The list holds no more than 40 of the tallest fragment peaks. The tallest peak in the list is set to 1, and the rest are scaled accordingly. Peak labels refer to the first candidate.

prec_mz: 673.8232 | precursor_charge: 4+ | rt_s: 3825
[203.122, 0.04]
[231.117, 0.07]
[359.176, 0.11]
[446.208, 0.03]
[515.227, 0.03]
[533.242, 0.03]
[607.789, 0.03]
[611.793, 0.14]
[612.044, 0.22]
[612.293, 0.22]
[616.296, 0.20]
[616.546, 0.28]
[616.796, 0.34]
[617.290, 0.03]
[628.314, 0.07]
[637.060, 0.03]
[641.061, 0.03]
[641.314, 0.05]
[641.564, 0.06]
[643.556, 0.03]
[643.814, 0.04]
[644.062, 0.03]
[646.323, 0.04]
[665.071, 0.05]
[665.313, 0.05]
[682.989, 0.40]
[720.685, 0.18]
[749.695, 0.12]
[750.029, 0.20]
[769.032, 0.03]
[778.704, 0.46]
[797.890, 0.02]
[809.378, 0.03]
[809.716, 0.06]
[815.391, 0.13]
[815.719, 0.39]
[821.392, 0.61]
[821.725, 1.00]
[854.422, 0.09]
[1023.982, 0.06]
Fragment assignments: 1023.982 y18++; 682.989 y18+++; 720.685 y19+++; 749.695 y20+++; 778.704 y21+++; 821.392 y22+++; 616.296 y22++++; 854.422 y23+++; 641.061 y23++++; 231.117 b2; 359.176 b3; 446.208 b4; 533.242 b5; 646.323 b6; 515.227 b5-H2O; 628.314 b6-H2O; 203.122 a2; 616.546 y22++++ isotope; 616.796 y22++++ 2nd isotope; 641.314 y23++++ isotope; 641.564 y23++++ 2nd isotope; 750.029 y20+++ isotope; 821.725 y22+++ isotope
Interpretation: MVQSSIPVSGEDDKWGRESQEATR
Conf.: 90%
Competing matches: none found
Elemental formula: C111H178N34O42S
Monoisotopic mass: 2691.2559 Da
Precursor error: +2.9 ppm
Matched intensity: 75%
Bonds covered: 6 of 23
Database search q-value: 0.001
From protein: Girdin (Ccdc88a, Q5SNZ0)
Position in protein: 1016-1039
Protein's organism: Mus musculus
Observed mass: 2691.264 Da
Order not shown by the fragments: P7-R24

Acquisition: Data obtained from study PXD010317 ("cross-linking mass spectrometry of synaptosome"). The specimen is from Mus musculus. Peptides were produced with trypsin as the protease. Data were collected with CID fragmentation on LTQ Orbitrap Elite.